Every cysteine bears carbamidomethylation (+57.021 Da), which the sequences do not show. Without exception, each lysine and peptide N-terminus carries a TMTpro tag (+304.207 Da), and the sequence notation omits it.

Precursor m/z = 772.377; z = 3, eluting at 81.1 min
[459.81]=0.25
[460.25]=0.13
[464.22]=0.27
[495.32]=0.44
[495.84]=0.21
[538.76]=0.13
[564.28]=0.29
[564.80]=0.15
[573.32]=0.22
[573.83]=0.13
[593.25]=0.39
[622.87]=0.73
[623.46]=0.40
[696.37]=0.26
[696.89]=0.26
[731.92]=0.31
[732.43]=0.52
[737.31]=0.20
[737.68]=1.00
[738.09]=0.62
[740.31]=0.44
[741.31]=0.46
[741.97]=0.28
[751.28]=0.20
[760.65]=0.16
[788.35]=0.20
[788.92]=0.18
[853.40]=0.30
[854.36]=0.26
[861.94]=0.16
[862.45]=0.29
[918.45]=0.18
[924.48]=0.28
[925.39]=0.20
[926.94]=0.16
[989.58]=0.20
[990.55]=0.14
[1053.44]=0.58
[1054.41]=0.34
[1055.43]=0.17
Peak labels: 464.22 -> y3; 573.32 -> b9-18^2+; 593.25 -> y4; 622.87 -> b10-18^2+; 696.37 -> b11^2+; 731.92 -> b12^2+; 740.31 -> y5; 788.35 -> b13^2+; 853.40 -> y6; 862.45 -> b14^2+; 924.48 -> y7; 925.39 -> y7 isotope; 989.58 -> b7; 990.55 -> b7 isotope; 1053.44 -> y8; 1054.41 -> y8 isotope
Matches: {"ELGSQVASSVEALM(ox)ECER": 0.90}
Mods: oxidation on M14; Molecular formula: C88[13C]7H160N24[15N]2O36S2; Bond coverage: 7 of 17; Protein's organism: Streptomyces formicae; Residues whose order the peaks leave open: E1-A7, S8-V10, C16-R18

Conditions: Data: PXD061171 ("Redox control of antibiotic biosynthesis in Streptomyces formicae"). Species of origin: Streptomyces formicae. Protease used: trypsin. These are CID spectra acquired on Orbitrap Eclipse. Fragment m/z values are accurate only to about 0.5.